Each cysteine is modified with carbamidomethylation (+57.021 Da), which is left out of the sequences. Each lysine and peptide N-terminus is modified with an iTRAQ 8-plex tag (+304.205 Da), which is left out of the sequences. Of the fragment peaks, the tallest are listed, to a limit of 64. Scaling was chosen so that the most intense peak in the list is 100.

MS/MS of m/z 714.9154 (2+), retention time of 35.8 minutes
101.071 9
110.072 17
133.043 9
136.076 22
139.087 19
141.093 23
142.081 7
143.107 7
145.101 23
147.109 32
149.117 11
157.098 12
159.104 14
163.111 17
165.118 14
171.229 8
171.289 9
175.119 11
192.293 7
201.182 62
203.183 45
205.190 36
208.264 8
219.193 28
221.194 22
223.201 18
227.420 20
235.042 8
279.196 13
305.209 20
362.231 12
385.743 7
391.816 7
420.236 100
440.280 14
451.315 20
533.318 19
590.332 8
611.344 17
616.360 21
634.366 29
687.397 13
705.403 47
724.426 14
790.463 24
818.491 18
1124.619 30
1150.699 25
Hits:
1) DLTALCK 0.98
PTMs: only the fixed ones | Molecular formula: C48[13C]14H109N15[15N]2O18S | Bonds covered: 6 of 6 | Precursor neutral mass: 1427.816 Da
Peaks accounted for: 133.043 imm C(cam), 305.209 tag ion, 420.236 b1, 451.315 y1, 533.318 b2, 611.344 y2, 616.360 b3-H2O, 634.366 b3, 687.397 b4-H2O, 705.403 b4, 724.426 y3, 818.491 b5

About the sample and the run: The sample is from Capra hircus. Digestion enzyme: trypsin. The mass spectrometer used for acquisition was Q Exactive HF.